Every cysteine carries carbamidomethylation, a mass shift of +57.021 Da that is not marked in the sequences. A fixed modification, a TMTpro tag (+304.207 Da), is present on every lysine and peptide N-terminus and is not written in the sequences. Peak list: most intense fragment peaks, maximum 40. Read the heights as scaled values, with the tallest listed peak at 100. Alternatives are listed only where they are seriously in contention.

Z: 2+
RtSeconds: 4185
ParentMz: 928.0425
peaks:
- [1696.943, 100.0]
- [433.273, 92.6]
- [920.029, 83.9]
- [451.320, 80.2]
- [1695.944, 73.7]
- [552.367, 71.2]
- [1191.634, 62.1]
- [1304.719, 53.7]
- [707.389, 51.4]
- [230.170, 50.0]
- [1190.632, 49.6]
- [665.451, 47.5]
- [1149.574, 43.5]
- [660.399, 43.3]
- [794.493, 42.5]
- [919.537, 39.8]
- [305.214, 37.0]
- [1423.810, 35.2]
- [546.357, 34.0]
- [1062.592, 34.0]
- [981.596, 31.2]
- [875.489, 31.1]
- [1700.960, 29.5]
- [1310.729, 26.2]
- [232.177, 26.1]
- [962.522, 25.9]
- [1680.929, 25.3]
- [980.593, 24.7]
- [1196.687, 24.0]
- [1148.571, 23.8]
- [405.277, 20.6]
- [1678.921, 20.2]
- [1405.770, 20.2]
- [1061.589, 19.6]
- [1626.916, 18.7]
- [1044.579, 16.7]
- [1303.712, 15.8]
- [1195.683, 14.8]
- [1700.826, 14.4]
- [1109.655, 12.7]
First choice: QLNSQSVEITK
Est. probability: 99%
PTMs: only the fixed ones
Chemical formula: C68[13C]14H141N17[15N]4O26
Precursor mass error: -0.2 ppm
Intensity explained: 45%
Bond coverage: 9 of 10
Cleavage: one end was not made by the enzyme
Order not fixed by the main ion series: S4-Q5
Peak assignments: 305.214 whole tag, 405.277 a1, 433.273 b1, 451.320 y1, 546.357 b2, 552.367 y2, 660.399 b3, 665.451 y3, 794.493 y4, 875.489 b5, 962.522 b6, 980.593 y6, 1061.589 b7, 1190.632 b8, 1191.634 b8 13C, 1195.683 y8, 1303.712 b9

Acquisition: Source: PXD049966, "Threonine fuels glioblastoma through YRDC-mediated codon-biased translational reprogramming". In terms of species, the sample is from Homo sapiens. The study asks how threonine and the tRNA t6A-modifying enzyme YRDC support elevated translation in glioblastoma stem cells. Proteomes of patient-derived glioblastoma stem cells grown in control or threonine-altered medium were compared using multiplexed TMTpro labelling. Sample conditions: strain: GSC456; material: glioblastoma stem cells; health: glioblastoma; fraction: 04. Proteins were proteolysed with trypsin. Measured on Orbitrap Fusion Lumos (HCD).